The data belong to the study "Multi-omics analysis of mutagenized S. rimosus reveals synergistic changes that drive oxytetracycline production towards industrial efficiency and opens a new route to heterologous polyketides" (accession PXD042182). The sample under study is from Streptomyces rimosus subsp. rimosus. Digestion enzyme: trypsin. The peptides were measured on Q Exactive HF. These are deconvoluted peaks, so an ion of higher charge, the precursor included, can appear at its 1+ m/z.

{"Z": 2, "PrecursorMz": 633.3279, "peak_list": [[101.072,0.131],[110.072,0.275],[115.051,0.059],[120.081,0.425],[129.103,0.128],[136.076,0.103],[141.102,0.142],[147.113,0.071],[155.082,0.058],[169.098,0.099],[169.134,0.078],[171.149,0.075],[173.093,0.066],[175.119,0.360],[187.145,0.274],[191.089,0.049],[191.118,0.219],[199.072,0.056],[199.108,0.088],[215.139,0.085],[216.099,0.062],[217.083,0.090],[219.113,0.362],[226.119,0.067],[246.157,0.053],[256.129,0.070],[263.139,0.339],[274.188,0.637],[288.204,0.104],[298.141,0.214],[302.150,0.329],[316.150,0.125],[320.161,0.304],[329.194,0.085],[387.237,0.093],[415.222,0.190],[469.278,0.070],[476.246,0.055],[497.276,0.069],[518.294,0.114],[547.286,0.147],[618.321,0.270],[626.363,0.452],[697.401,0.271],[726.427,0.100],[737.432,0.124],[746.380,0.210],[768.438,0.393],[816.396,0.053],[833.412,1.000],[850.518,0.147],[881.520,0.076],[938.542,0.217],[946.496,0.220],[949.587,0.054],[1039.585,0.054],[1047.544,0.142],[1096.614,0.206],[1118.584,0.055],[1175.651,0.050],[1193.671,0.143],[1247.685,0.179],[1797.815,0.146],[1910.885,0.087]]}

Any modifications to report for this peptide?
No reportable modification.

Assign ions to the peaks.
101.072  imm. Q
120.081  imm. F
155.082  int. AT-H2O
173.093  int. AT
175.119  y1
187.145  int. TI-CO
191.118  a2
215.139  int. TI
216.099  int. SQ
219.113  b2
274.188  y2
302.150  b3-H2O
320.161  b3
476.246  y4
547.286  y5
618.321  y6
746.380  y7
833.412  y8
946.496  y9
1047.544  y10
1118.584  y11

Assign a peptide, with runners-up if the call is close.
FATISQAASDVR
Confidence in the match: 0.99

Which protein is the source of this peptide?
ESAT-6-like protein (esxA, A0ABY3YXD0), residues 9 to 20.

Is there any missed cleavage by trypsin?
No.

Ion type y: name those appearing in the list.
y1, y2, y4, y5, y6, y7, y8, y9, y10 and y11.

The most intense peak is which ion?
m/z 833.412 is due to y8, that is, the last 8 residues (SQAASDVR), charge 1+.